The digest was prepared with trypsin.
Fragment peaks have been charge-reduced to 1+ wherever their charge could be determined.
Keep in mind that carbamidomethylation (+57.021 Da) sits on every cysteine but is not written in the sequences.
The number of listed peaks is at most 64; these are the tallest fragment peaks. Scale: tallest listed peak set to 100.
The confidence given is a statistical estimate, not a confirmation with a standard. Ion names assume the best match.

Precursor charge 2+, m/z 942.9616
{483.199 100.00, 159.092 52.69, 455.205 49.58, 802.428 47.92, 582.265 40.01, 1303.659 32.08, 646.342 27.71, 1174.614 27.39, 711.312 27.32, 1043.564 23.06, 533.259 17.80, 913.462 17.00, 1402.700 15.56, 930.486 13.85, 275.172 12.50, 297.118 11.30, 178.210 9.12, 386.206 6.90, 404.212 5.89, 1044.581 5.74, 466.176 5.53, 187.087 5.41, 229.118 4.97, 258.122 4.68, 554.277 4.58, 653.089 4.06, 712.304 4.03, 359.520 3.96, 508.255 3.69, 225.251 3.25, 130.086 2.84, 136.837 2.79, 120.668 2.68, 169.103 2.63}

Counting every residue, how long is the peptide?
Its length is 16 residues.

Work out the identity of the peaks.
275.172 y2 +QK, 404.212 y3 +E, 533.259 y4 +E, 646.342 y5 +L, 802.428 y7 +GV, 930.486 y8 +Q, 1043.564 y9 +L, 1174.614 y10 +M, 1303.659 y11 +E, 1402.700 y12 +V, 297.118 b3 +[-17.0265]-QNA, 483.199 b4 +W, 582.265 b5 +V, 711.312 b6 +E, 130.086 y1-NH3, 386.206 y3-H2O, 913.462 y8-NH3, 466.176 b4-NH3, 455.205 a4, 229.118 internal VE, 258.122 internal AW, 159.092 immonium W

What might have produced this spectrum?
[-17.0265]-QNAWVEMLQGVLEEQK [99%]

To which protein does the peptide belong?
Cell growth-regulating nucleolar protein (LOC113495297, A0A7E5VN62, Trichoplusia ni), residues 76 to 91.

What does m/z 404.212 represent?
The ion y3 accounts for m/z 404.212: the last 3 residues (EQK), charge 1+.

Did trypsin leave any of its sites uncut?
None were missed.